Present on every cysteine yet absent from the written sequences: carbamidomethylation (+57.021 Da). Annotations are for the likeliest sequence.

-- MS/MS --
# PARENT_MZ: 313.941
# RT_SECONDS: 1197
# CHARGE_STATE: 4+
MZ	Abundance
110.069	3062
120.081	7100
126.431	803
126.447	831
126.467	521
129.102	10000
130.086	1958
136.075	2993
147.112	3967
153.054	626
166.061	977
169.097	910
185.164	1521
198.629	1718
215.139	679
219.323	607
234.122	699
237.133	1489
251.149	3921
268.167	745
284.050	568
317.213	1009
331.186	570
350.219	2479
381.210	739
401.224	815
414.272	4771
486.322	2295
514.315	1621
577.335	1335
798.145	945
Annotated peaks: y1 = 147.112, y3 = 317.213, y4 = 414.272, y6+++ = 215.139, b2 = 251.149, b3 = 350.219, y1-H2O = 129.102, y1-NH3 = 130.086, internal PAV = 268.167, H immonium = 110.069
Possible identities:
1. IHVM(+15.99)ITKPAVK - very high
Molecular formula: C57H101N15O14S
Monoisotopic mass: 1251.7373 Da
Intensity explained: 52%
Bond coverage: 6 of 10

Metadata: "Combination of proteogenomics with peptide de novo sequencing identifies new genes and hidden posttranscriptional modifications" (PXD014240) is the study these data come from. In terms of species, the sample is from Sordaria macrospora. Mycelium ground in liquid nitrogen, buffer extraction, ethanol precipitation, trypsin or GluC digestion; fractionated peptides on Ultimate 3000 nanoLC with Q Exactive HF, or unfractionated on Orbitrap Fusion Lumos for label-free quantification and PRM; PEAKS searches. Sample conditions: strain: R19027 (wild type); genotype: wild type; genome: PRJNA391581; material: mycelium; time: 7 days; medium: BMM liquid medium; method: trypsin digestion, pH 8. The digestion used trypsin.